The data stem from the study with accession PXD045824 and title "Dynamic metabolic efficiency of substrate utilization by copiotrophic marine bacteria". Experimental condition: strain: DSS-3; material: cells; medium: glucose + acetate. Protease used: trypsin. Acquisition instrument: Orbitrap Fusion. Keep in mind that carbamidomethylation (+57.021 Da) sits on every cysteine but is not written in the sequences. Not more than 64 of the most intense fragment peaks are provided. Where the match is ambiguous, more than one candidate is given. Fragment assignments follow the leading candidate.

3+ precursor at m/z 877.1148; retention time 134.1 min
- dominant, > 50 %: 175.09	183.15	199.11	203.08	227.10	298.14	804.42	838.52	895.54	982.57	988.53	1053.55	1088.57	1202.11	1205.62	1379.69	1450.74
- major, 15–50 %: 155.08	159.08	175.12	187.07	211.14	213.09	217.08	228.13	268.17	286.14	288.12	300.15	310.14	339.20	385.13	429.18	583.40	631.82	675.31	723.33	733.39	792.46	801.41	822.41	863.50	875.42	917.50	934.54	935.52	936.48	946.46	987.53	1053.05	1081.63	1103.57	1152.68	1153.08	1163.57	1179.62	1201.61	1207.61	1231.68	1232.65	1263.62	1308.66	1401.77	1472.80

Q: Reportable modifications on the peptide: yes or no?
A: No modification to report.

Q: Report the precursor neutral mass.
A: With 1.00728 as the proton mass, (m/z − 1.00728) × 3 = 2628.323 Da.

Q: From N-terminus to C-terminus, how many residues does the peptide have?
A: Residues: 27.

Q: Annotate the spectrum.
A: 175.12: y1; 733.39: y7; 804.42: y8; 917.50: y9; 988.53: y10; 1103.57: y11; 1231.68: y12; 1401.77: y14; 1472.80: y15; 987.53: y20(2+); 1053.05: y21(2+); 1088.57: y22(2+); 1153.08: y23(2+); 1201.61: y24(2+); 801.41: y24(3+); 228.13: b3; 288.12: internal SAE; 298.14: internal PEA; 300.15: internal DAI; 429.18: internal PEAM; 1053.55: y21(2+)+i; 1202.11: y24(2+)+i

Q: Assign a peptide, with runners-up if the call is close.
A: AGVPEAMSAETLAGIKDAIASGAELTR
Probability: 90%
Another precursor seems to contribute: AMTDFASASAEVAAENMAAFAEVAKK, charge 3, m/z 877.75; its peaks: 203.08: b2; 792.46: y7; 934.54: y9; 1179.62: y11; 1308.66: y12; 1379.69: y13; 1450.74: y14